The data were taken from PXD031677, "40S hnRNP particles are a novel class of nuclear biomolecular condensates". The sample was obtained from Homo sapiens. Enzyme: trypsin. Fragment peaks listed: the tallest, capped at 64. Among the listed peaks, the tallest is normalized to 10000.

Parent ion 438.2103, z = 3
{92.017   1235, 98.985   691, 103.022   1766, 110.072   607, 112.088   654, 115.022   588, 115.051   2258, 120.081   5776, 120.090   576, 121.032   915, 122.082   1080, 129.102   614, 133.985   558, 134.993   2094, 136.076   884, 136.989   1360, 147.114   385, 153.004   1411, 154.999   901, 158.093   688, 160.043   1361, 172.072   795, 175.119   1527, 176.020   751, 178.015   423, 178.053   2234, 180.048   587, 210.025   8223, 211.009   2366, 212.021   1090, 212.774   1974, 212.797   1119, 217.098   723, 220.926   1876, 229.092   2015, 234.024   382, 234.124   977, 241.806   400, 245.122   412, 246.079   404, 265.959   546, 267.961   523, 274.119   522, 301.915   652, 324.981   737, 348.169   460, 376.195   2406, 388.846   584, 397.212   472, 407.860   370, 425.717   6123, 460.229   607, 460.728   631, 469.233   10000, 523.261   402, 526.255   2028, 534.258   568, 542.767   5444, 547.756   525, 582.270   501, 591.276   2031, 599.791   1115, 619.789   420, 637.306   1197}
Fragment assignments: 112.088 [immonium R-NH3], 115.051 [b(2)+], 120.081 [immonium F], 158.093 [y(1)-NH3+], 172.072 [int(GN)], 175.119 [y(1)+], 229.092 [b(3)+], 245.122 [y(2)-NH3+], 376.195 [y(4)+], 397.212 [y(8)++], 425.717 [y(9)++], 460.229 [y(10)-H2O++], 460.728 [y(10)-NH3++], 469.233 [y(10)++], 523.261 [y(5)+], 534.258 [y(11)-NH3++], 542.767 [y(11)++], 591.276 [y(12)-NH3++], 599.791 [y(12)++], 619.789 [y(13)-NH3++], 637.306 [y(7)+]
Peptide: GGNFSGRGGFGGSR
Estimated probability: 99%
Next best: nothing close
Formula: C54H81N21O18
Share of listed intensity explained: 49%
Residues whose order the peaks leave open: G11-S13